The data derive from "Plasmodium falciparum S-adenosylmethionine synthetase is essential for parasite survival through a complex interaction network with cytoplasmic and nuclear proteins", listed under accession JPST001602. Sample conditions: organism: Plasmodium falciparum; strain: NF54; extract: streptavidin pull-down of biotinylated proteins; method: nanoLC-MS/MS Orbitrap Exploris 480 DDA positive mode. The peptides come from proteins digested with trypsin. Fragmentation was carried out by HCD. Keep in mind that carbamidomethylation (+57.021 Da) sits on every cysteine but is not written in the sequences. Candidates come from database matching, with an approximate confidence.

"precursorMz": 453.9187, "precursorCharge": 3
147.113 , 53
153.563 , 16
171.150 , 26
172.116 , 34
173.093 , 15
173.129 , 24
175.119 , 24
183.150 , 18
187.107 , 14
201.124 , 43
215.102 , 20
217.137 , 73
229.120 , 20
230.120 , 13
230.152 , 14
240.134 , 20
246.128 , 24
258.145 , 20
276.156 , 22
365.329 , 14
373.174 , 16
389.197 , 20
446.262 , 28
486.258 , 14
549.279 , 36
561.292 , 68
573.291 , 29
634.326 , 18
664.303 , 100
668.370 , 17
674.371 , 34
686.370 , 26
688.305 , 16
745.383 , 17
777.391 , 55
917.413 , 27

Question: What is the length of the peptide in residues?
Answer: Residues: 12.

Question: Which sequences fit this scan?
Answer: VTKEDIIDGIEK
Assignment confidence: very strong, 99%

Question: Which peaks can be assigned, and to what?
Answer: y(1) = 147.11, y(2) = 276.16, y(4) = 446.26, y(5) = 561.29, y(6) = 674.37, b(2) = 201.12, b(5) = 573.29, b(6) = 686.37, b(9)++ = 486.26, y(2)-H2O = 258.15, b(6)-H2O = 668.37, a(2) = 173.13, KED internal = 373.17

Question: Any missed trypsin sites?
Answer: 1 altogether: after K3.